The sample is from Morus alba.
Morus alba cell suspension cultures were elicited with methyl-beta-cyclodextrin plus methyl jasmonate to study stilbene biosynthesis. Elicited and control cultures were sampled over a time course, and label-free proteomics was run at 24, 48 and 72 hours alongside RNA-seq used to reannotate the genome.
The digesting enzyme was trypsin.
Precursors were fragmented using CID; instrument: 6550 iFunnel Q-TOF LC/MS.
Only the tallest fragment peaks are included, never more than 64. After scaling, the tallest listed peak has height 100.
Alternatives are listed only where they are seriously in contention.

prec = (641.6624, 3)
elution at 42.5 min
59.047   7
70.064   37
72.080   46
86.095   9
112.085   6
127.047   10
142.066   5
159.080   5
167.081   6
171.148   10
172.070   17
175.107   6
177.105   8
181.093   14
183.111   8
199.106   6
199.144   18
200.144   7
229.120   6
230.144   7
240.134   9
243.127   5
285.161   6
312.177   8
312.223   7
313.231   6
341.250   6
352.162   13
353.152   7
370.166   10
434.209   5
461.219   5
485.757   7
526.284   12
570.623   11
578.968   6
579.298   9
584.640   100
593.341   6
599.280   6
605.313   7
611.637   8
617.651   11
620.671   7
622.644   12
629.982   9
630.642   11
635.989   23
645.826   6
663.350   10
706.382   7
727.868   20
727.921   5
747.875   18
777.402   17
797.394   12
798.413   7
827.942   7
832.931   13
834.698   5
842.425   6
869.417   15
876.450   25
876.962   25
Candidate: GNPTVEVDVGLSNGTK(carb)HR
Posterior probability: 0.30
Measured neutral mass: 1921.965 Da
Fragment annotation:
imm(P): 70.064
imm(V): 72.080
imm(L/I): 86.095
imm(R-NH3): 112.085
b2: 172.070
y2: 312.177
b4-H2O: 352.162
b4-NH3: 353.152
b4: 370.166
PTVEV internal: 526.284
y16+++: 584.640
y11-NH3++: 605.313
precursor-NH3+++: 635.989
y12++: 663.350
y13++: 727.868
y14++: 777.402
b16-H2O++: 797.394
y15++: 827.942
y7: 842.425
y16++: 876.450